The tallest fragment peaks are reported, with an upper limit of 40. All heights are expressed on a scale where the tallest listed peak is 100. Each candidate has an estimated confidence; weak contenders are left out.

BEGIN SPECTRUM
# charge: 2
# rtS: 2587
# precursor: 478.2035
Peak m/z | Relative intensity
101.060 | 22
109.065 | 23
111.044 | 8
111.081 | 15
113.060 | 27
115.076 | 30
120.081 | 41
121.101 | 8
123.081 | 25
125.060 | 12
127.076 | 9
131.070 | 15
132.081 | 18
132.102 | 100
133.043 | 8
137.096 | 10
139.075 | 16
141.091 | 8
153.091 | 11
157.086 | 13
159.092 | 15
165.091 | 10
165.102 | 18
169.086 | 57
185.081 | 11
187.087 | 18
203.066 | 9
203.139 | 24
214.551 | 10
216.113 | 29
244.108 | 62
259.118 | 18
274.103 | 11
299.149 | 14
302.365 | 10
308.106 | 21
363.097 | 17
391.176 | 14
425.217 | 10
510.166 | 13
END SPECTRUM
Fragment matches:
y1: 132.102
y2: 203.139
b2: 244.108
b3: 391.176
a2: 216.113
int(SDA): 274.103
int(C(cam)SD): 363.097
int(FC(cam)SD): 510.166
immonium F: 120.081
immonium C(cam): 133.043
immonium W: 159.092
What it could be:
1) GWFC(cam)SDAL | high
Chemical formula: C43H58N10O13S; Calculated monoisotopic mass: 954.3906 Da; Bonds covered: 4 of 7; Stretches of unproven order: G1-W2, C4-D6

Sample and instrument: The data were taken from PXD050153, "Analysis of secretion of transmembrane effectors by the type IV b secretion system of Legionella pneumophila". Material from Legionella pneumophila was analysed. Proteins were subjected to digestion with trypsin. Tandem mass spectra were obtained on Q Exactive by means of HCD fragmentation.